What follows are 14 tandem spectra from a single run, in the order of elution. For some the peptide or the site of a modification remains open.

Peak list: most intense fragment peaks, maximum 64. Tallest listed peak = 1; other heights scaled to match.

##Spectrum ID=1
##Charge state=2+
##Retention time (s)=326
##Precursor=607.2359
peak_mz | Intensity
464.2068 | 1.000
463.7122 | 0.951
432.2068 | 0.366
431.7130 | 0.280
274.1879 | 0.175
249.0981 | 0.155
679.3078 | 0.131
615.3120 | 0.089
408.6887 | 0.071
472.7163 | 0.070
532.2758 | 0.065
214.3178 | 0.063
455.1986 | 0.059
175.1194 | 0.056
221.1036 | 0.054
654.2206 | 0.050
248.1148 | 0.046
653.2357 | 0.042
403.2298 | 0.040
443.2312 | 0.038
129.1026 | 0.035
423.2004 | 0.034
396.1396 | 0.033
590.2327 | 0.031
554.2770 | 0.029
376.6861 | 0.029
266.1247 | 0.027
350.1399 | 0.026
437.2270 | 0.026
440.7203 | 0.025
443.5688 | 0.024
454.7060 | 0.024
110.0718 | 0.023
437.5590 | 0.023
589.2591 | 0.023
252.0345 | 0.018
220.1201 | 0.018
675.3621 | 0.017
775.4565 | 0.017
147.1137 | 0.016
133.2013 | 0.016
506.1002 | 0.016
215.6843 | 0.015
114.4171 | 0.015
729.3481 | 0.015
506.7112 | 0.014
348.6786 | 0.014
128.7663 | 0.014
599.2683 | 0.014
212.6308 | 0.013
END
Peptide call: MNEC(+57.02)M(+15.99)DIER - 35%
Fragment ions:
ion	m/z
y1+	175.1194
y4+	532.2758
y5-CH4SO+	615.3120
y5+	679.3078

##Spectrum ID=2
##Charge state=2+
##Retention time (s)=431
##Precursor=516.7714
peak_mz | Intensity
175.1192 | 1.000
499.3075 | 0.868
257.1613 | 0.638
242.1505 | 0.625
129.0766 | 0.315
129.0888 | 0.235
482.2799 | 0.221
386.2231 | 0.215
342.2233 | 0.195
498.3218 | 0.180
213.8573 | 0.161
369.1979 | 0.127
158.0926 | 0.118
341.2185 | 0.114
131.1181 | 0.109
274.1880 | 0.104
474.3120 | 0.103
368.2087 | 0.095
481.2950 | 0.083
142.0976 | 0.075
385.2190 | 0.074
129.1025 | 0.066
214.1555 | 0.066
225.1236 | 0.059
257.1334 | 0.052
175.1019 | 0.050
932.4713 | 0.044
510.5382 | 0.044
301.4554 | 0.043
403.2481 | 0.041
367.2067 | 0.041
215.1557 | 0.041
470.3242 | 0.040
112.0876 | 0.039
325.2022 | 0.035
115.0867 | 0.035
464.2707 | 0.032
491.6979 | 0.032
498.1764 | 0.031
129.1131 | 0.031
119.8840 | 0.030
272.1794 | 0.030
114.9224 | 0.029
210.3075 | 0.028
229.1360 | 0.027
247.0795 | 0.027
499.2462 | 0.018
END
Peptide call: no confident match

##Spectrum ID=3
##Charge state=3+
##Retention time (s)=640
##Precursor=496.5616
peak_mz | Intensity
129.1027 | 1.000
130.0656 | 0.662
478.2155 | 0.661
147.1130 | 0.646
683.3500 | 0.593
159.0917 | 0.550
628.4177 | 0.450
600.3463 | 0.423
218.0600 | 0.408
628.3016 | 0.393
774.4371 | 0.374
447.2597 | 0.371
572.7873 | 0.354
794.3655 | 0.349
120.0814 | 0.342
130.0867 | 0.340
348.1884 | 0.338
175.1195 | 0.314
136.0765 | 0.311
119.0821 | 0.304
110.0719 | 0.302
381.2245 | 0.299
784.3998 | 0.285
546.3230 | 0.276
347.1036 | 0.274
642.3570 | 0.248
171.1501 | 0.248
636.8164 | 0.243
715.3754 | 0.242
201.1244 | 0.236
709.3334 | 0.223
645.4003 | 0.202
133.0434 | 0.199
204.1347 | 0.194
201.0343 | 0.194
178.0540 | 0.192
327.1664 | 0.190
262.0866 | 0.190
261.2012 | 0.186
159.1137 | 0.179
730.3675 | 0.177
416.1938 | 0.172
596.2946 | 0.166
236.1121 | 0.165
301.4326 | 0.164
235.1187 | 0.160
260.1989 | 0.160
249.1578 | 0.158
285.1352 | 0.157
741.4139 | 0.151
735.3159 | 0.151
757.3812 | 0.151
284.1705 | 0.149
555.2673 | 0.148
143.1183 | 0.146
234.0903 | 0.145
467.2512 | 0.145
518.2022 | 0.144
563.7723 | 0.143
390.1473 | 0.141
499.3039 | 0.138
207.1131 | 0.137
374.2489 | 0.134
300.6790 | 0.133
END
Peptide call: TC(+57.02)QQWTSQSPHK - 98%
Fragment ions:
ion	m/z
imm. H	110.0719
y1-H2O+	129.1027
y1-NH3+	130.0867
imm. C(cam)	133.0434
y1+	147.1130
imm. W	159.0917
a2+	234.0903
b2+	262.0866
y2+	284.1705
y3+	381.2245
b3+	390.1473
int. QWT	416.1938
b4+	518.2022
y6+	683.3500
y7+	784.3998

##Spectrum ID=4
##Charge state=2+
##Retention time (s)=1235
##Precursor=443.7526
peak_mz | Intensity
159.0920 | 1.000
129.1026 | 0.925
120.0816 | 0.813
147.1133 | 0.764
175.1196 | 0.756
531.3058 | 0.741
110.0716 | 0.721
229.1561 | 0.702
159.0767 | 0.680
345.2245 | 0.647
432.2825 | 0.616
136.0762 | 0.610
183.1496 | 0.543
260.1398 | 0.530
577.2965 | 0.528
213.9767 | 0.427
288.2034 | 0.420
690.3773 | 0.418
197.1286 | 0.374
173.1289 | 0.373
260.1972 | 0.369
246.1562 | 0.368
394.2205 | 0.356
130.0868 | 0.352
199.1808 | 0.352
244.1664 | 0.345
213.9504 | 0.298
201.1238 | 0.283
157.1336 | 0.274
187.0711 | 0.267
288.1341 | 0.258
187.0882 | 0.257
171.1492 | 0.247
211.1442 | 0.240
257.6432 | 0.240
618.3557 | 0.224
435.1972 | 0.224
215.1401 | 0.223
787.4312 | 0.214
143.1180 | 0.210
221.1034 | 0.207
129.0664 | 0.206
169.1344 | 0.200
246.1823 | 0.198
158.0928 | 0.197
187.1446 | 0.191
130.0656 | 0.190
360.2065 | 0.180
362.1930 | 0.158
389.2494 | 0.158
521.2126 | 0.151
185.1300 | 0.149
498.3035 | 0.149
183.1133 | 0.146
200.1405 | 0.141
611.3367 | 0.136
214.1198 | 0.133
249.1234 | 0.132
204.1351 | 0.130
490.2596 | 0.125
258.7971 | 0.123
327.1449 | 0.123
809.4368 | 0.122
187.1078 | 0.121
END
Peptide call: VPLSSDLR - 95%
Fragment ions:
ion	m/z
y1-NH3+	158.0928
a2+	169.1344
y1+	175.1196
b2+	197.1286
y2+	288.2034
y7++	394.2205
y4+	490.2596
y5+	577.2965
y6+	690.3773
y7+	787.4312

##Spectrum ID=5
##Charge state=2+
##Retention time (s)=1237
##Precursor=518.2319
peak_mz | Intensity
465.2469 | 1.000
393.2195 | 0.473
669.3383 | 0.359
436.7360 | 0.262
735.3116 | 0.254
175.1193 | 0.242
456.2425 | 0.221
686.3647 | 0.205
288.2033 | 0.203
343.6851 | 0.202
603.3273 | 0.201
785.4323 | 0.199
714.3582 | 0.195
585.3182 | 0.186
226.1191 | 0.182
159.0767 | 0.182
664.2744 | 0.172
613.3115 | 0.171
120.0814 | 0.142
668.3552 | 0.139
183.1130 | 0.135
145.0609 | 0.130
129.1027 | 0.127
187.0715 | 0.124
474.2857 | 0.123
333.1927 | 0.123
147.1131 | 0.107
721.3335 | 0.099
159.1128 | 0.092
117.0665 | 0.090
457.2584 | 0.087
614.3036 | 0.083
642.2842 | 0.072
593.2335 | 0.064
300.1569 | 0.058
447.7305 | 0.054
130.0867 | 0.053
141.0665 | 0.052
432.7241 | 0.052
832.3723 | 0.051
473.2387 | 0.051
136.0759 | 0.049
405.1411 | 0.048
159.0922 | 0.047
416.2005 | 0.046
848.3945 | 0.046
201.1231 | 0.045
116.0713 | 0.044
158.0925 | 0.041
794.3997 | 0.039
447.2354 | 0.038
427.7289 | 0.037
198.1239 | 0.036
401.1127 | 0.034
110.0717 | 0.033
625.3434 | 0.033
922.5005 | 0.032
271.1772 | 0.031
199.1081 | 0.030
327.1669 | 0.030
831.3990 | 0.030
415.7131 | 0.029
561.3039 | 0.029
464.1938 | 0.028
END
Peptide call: DAQC(+57.02)EVWK - 85%
Fragment ions:
ion	m/z
y1-H2O+	129.1027
y1-NH3+	130.0867
y1+	147.1131
a2+	159.0767
imm. W	159.0922
b2+	187.0715
y2+	333.1927
y4+	561.3039
y5+	721.3335
y6-NH3+	832.3723

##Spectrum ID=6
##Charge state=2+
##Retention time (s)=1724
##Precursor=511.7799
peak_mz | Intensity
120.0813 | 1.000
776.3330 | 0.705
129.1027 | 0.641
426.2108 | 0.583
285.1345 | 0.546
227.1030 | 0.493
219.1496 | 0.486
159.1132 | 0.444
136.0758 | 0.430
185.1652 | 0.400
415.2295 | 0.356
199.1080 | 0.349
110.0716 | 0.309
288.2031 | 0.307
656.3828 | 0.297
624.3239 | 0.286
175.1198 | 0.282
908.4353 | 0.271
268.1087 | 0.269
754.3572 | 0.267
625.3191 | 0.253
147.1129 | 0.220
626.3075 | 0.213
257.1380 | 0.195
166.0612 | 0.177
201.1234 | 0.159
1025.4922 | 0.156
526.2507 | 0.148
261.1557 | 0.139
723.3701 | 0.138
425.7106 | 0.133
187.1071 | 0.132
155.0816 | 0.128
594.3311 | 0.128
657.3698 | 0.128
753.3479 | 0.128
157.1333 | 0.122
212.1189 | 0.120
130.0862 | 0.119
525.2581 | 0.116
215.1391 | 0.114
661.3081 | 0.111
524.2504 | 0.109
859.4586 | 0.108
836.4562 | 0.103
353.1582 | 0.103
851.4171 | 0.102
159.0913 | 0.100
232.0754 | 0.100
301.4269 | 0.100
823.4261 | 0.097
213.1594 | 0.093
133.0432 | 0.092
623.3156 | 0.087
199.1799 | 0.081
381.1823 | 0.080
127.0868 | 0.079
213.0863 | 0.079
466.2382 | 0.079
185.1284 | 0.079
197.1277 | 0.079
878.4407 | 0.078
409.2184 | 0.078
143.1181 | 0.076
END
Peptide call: SVIEAVYNK - 80%
Fragment ions:
ion	m/z
y1-H2O+	129.1027
y1-NH3+	130.0862
imm. Y	136.0758
y1+	147.1129
a2+	159.1132
b2+	187.1071
y2+	261.1557
y5+	594.3311
y6+	723.3701
y7+	836.4562

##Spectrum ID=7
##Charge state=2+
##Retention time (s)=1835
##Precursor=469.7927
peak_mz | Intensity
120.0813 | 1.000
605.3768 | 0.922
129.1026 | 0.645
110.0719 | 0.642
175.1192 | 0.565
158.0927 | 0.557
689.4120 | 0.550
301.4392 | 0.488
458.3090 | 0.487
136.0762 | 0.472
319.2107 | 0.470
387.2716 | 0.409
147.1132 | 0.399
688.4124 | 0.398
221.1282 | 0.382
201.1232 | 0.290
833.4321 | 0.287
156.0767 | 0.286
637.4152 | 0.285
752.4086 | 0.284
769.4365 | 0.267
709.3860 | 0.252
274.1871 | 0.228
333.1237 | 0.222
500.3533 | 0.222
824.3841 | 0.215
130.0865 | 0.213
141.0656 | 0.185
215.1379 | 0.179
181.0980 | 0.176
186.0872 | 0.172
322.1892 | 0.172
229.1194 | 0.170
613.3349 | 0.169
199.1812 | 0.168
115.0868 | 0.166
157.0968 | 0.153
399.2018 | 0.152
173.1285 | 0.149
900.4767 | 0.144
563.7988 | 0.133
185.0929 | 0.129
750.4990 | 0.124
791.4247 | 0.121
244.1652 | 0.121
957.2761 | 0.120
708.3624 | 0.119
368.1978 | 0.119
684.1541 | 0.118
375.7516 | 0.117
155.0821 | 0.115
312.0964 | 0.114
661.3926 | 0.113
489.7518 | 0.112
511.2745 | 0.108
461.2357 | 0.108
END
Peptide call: no peptide assigned

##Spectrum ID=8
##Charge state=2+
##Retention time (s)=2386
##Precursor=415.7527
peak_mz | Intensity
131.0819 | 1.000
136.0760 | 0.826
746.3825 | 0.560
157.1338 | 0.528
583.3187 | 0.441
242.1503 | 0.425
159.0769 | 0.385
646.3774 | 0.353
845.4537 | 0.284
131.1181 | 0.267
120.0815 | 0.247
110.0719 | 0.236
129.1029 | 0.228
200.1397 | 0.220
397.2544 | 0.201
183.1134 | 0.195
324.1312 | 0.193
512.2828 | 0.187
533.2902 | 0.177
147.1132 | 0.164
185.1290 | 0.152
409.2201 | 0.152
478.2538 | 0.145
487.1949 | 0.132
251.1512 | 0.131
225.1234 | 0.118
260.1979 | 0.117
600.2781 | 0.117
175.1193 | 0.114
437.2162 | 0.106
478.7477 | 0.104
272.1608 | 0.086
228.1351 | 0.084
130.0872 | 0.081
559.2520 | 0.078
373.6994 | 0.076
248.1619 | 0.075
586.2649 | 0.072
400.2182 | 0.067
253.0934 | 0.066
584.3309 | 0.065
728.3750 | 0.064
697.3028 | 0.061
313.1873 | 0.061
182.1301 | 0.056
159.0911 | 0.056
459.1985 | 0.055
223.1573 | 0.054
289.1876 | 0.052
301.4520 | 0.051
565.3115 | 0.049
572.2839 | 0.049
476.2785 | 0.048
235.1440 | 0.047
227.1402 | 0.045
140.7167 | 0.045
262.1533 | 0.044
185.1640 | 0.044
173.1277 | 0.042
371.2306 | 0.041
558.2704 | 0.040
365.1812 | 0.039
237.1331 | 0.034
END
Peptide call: unassigned
Part of the spectrum fits: SALQVYADHLK (3+), giving y1+ 147.1132, b2+ 159.0769, y2+ 260.1979, b3+ 272.1608, y3+ 397.2544, b4+ 400.2182, y4+ 512.2828, y5+ 583.3187, y6+ 746.3825, y7+ 845.4537

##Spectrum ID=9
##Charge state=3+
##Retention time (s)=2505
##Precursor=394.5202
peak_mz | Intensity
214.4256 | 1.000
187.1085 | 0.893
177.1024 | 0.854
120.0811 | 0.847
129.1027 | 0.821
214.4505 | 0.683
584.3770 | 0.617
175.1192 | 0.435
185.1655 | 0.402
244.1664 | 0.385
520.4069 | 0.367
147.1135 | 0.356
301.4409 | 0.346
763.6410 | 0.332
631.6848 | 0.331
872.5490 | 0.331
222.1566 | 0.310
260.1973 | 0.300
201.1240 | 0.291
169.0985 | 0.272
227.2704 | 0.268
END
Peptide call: unidentified

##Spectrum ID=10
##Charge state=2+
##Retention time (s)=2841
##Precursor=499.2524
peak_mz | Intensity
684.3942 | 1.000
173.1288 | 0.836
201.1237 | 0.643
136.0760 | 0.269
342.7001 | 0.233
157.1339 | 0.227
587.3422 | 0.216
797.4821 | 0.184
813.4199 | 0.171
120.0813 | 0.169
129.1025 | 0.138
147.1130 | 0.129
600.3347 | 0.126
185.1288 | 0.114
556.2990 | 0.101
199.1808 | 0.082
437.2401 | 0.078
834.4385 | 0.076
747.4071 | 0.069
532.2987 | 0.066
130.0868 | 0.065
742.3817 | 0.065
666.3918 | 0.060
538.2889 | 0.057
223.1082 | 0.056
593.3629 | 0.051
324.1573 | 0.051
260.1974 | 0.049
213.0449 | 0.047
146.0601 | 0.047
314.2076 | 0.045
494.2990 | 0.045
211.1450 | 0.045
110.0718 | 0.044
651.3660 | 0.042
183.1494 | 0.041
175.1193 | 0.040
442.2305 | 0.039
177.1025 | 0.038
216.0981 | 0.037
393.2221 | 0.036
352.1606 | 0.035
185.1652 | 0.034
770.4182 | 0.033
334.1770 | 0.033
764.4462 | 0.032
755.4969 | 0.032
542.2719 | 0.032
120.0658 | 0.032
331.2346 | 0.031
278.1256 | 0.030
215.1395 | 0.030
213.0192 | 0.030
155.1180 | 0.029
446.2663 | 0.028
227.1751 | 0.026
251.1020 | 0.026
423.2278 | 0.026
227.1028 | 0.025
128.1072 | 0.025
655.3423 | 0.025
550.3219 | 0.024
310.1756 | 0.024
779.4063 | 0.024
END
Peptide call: YSFPNLEK - 75%
Fragment ions:
ion	m/z
imm. F	120.0813
y1-H2O+	129.1025
y1-NH3+	130.0868
imm. Y	136.0760
y1+	147.1130
a2+	223.1082
b2+	251.1020
y5+	600.3347
y6+	747.4071
y7+	834.4385

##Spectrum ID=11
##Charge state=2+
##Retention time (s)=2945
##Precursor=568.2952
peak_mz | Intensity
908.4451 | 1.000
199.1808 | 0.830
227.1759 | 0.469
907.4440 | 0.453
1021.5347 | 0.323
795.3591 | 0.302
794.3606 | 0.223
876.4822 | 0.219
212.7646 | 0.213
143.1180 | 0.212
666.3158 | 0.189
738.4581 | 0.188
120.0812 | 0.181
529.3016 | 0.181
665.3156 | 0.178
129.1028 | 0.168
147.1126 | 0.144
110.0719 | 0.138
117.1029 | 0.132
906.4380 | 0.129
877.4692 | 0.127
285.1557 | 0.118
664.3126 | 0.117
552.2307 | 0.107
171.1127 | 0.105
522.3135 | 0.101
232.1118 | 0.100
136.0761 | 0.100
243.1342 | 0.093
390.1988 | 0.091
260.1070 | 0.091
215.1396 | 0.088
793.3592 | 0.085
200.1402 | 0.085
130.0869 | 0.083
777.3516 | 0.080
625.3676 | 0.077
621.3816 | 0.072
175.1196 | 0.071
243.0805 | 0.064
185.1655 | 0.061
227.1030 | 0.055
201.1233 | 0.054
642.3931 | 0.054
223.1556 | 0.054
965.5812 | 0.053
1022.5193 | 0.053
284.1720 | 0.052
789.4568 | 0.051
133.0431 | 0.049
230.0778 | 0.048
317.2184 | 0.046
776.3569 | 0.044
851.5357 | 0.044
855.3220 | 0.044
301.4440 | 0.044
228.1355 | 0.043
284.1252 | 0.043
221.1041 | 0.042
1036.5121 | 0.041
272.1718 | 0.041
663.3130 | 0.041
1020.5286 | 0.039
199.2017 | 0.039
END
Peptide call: VC(+57.02)SFLPDAVK - 90%
Fragment ions:
ion	m/z
imm. F	120.0812
y1-H2O+	129.1028
y1-NH3+	130.0869
imm. C(cam)	133.0431
y1+	147.1126
a2+	232.1118
b2+	260.1070
y3+	317.2184
y5+	529.3016
y6-NH3+	625.3676
y6+	642.3931
y7+	789.4568
y8+	876.4822
y9+	1036.5121

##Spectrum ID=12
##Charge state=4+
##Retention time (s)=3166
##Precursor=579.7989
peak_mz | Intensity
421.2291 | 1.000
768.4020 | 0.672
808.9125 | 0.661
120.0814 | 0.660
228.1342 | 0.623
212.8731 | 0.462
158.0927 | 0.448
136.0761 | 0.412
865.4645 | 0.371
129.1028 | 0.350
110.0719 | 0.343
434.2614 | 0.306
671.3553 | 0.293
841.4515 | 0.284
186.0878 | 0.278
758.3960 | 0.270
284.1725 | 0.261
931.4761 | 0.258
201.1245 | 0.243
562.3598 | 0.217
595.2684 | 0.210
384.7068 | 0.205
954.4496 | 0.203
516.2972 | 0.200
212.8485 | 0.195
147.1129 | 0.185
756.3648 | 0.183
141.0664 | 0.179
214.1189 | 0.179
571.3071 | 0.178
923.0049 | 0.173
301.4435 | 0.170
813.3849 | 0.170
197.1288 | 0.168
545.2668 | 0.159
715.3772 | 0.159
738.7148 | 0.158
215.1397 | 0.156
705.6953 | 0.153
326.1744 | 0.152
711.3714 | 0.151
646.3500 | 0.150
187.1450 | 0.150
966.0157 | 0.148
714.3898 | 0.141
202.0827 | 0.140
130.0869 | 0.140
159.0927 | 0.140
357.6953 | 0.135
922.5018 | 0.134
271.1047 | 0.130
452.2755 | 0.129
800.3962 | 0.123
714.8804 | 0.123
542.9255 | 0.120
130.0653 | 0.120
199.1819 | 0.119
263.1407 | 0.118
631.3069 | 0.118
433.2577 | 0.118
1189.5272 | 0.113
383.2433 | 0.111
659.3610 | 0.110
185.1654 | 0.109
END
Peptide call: NASNSLITSHFRPSGDSSIIGR - 90%
Fragment ions:
ion	m/z
imm. H	110.0719
imm. F	120.0814
a2+	158.0927
b2+	186.0878
y12++	646.3500
y13++	714.8804
y13++ isotope	715.3772
y14++	758.3960
y16++	865.4645

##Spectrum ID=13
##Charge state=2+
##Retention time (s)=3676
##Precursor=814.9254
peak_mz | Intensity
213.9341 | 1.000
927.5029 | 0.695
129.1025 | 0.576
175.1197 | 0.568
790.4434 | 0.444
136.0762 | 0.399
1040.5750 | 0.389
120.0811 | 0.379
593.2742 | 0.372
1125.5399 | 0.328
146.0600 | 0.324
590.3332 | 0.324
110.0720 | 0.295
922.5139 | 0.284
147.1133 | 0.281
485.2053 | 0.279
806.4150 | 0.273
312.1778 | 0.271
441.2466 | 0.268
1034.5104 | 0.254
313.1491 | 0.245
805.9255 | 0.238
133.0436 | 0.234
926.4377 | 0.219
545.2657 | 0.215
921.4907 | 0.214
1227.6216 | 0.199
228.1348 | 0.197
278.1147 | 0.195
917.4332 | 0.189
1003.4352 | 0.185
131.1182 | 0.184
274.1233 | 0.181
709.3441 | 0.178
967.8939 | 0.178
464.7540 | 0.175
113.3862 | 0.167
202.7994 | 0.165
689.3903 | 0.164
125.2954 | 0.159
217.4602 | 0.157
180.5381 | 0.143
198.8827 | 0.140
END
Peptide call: LC(+57.02)DSLLHTVSNITR - 98%
Fragment ions:
ion	m/z
imm. H	110.0720
imm. C(cam)	133.0436
y1+	175.1197
b2+	274.1233
y5+	590.3332
y6+	689.3903
y7+	790.4434
prec-H2O++	805.9255
prec-NH3++	806.4150
y8+	927.5029
y9+	1040.5750

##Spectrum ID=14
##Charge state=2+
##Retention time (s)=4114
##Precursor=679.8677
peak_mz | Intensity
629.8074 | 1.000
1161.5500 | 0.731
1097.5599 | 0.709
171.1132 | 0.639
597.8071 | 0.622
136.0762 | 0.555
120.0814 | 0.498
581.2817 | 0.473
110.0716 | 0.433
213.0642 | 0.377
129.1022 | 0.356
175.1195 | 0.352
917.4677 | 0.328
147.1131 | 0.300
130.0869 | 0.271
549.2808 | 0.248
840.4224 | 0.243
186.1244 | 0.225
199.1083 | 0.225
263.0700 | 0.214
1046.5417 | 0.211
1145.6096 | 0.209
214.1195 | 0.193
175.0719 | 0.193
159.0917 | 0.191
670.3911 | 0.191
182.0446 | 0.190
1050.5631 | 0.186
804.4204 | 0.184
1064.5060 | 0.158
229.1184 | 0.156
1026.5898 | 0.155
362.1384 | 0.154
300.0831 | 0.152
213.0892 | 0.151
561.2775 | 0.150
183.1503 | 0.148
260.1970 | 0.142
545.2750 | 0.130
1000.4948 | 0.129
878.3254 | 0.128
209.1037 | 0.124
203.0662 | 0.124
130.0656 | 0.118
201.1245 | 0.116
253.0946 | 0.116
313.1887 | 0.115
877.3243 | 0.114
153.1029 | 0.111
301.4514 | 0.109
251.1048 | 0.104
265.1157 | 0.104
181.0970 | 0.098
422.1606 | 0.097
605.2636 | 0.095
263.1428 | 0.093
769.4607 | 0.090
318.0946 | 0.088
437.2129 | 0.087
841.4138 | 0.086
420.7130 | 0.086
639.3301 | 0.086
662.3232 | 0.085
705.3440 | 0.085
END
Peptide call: NVVLEVLDSSQR - 45%
Fragment ions:
ion	m/z
y1+	175.1195
a2+	186.1244
b2+	214.1195
b3+	313.1887
y6+	705.3440
y7+	804.4204
y9+	1046.5417
y10+	1145.6096

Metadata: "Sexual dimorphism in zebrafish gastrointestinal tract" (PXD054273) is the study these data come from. Source species: Danio rerio. Experimental condition: material: gastrointestinal tract. The digestion used trypsin. Fragmentation: HCD; instrument: Q Exactive HF.